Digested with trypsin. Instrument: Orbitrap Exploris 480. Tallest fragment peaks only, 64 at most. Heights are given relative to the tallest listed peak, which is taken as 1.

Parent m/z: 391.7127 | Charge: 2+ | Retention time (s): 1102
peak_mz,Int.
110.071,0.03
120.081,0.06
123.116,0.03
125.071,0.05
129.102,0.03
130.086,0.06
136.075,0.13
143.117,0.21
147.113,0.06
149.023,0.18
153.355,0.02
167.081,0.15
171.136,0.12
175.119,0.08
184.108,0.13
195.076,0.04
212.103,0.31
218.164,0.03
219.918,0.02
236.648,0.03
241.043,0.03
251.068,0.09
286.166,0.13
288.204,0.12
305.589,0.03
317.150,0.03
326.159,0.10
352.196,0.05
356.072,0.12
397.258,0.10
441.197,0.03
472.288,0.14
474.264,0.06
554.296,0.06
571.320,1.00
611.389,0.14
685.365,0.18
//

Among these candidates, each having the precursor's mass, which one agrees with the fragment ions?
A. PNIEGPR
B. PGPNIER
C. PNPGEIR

C - PNPGEIR. Matches among the b and y ions: 5 for A, 2 for B and 7 for C.

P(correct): 99%
Ion assignments:
* 571.320 = y5
* 212.103 = b2
* 685.365 = y6
* 184.108 = a2
* 286.166 = y5²⁺
* 288.204 = y2
* 175.119 = y1
* 474.264 = y4
* 554.296 = y5-NH3
* 195.076 = b2-NH3